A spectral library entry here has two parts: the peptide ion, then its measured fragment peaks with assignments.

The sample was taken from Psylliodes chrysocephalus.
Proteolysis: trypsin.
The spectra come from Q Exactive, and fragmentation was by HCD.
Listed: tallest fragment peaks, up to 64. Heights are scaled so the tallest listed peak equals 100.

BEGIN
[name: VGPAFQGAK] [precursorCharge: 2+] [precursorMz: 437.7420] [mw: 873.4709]
70.066:31 = immonium P
72.081:73 = immonium V
72.086:3
83.994:2
84.045:2 = immonium Q-17
84.081:7 = immonium K-17
86.097:100
101.071:2 = immonium Q
110.072:5
120.081:2 = immonium F
127.087:9 = internal-GP-28
129.102:18 = a2
130.086:3 = y1-17
136.076:12
141.102:6 = internal-PA-28
143.118:56
147.113:8 = y1
155.081:9 = internal-GP
157.097:13 = b2
157.134:11
169.097:10 = internal-PA
171.113:32
173.128:2
175.119:7
185.128:8
185.165:13
187.144:16
199.181:17
201.123:8 = y2-17
204.134:10
215.139:2
226.118:3 = internal-GPA
227.175:6
229.117:7
275.171:8 = y3
284.196:6
329.679:6
330.181:19
330.678:2
351.188:3 = y7-17^2
359.697:97 = y7^2
378.197:3
388.208:18 = y8^2
390.196:6
403.230:4 = y4
433.198:2
477.226:26
533.277:2 = y5-17
547.295:2
550.297:17 = y5
563.278:2
572.293:2
590.313:16
621.333:17 = y6
647.366:9
659.352:7
662.341:3
689.362:7
703.398:10
704.392:3
718.386:6 = y7
760.399:5
762.394:6
775.412:12 = y8
END
Match probability: 99%

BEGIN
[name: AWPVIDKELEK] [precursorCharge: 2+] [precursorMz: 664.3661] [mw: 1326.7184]
99.056:8
101.071:70
110.071:8
120.081:23
129.102:17 = y1-18
131.118:14
132.081:7
136.076:8
147.113:10 = y1
166.086:40
169.134:21
173.092:9
175.119:12
183.113:7
187.087:17
197.129:17
207.112:7
209.092:11
215.139:9
217.099:6
226.082:5
227.102:6
230.130:19 = a2
243.133:10
246.127:13
257.095:11
258.123:20 = b2
263.139:71
274.121:100
289.096:35
291.148:14
311.171:35
313.187:8
323.134:7
346.139:7
373.187:47
374.171:20
377.154:8
391.198:16
402.180:63
430.752:8
438.714:13
457.265:5
466.273:7
534.201:5
535.808:91 = y9^2
536.771:9
545.781:7
548.811:16
571.356:17
607.787:22
646.366:11
647.323:9
655.330:7
761.398:6 = y6
784.441:6
801.447:12
858.475:5
874.488:20 = y7
924.496:6
964.504:11
973.561:7 = y8
988.472:7
1070.609:28 = y9
END
Match probability: 99%